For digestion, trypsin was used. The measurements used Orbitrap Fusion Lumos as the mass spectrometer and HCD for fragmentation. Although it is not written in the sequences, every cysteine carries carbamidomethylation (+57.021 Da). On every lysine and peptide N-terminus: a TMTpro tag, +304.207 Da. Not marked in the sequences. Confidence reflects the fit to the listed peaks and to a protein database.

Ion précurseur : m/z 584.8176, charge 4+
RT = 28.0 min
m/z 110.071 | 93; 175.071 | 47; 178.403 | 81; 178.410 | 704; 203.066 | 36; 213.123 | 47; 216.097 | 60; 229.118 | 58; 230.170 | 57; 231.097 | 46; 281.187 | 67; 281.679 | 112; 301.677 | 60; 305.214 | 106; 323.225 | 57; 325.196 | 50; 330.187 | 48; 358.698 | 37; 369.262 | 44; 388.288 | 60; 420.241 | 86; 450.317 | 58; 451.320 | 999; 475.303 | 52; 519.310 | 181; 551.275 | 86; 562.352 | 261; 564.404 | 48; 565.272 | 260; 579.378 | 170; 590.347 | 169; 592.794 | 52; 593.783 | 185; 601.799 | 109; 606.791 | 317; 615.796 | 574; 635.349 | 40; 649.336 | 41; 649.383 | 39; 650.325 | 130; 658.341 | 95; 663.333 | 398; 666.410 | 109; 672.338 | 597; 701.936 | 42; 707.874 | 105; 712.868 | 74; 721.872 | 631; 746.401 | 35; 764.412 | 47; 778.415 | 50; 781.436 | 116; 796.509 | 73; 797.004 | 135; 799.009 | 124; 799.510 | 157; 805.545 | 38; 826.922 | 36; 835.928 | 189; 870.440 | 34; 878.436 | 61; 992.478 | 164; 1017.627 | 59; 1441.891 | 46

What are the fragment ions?
451.320 y1 +K; 579.378 y2 +Q; 666.410 y3 +S; 781.436 y4 +D; 420.241 b1 +D; 519.310 b2 +V; 590.347 b3 +A; 878.436 b6 +CGA; 992.478 b7 +N; 565.272 b8^2 +H; 615.796 b9^2 +T; 672.338 b10^2 +L; 721.872 b11^2 +V; 778.415 b12^2 +L; 835.928 b13^2 +D; 281.679 y2-NH3^2; 649.383 y3-NH3; 325.196 y3-NH3^2; 764.412 y4-NH3; 606.791 b9-H2O^2; 663.333 b10-H2O^2; 712.868 b11-H2O^2; 826.922 b13-H2O^2; 870.440 b14-H2O^2; 562.352 a3; 175.071 int(DS-CO); 203.066 int(DS); 216.097 int(SQ); 229.118 int(LD); 110.071 imm. H; 305.214 intact tag

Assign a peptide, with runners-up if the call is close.
DVACGANHTLVLDSQK [99%]

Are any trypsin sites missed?
No site was missed.

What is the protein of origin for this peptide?
Protein RCC2 (RCC2, Q9P258), residues 334 to 349.

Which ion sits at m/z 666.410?
The peak at m/z 666.410 is y3: the last 3 residues (SQK), charge 1+.